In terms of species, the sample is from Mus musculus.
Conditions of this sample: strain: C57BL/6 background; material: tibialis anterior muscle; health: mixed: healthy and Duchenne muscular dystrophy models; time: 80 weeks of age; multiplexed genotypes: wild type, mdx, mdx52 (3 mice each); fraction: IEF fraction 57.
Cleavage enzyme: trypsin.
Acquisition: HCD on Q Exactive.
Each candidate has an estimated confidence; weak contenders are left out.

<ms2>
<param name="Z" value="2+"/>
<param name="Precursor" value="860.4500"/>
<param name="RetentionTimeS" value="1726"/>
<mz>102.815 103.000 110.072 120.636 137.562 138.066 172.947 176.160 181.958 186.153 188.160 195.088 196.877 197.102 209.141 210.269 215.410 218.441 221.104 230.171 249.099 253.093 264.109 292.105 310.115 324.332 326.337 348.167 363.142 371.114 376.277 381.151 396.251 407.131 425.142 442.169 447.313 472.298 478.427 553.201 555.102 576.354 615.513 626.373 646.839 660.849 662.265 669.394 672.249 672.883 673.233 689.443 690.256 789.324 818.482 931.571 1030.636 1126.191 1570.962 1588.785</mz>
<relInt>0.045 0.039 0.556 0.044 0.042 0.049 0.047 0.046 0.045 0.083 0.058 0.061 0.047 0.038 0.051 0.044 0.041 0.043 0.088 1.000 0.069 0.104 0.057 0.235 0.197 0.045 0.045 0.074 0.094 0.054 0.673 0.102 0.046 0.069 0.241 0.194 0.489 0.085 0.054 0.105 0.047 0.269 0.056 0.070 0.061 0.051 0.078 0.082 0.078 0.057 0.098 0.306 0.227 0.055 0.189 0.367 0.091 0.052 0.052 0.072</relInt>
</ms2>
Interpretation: DGHDQHVLELEAK(tmt) (firm)
Modifications: a TMT 6/10/11-plex tag on K13
Precursor mass error: +3.7 ppm
Precursor neutral mass: 1718.885 Da
Order not shown by the fragments: D1-H3
Fragment annotation:
ion	m/z
y1	376.277
y2	447.313
y3	576.354
y4	689.443
y5	818.482
y6	931.571
y7	1030.636
b3	310.115
b4	425.142
b5	553.201
b6	690.256
b7	789.324
b3-H2O	292.105
b4-H2O	407.131
b6-H2O	672.249
b6-NH3	673.233
a6	662.265
int(GH)	195.088
int(HD)	253.093
int(HDQ)	381.151
imm. H	110.072
cleaved tag	230.171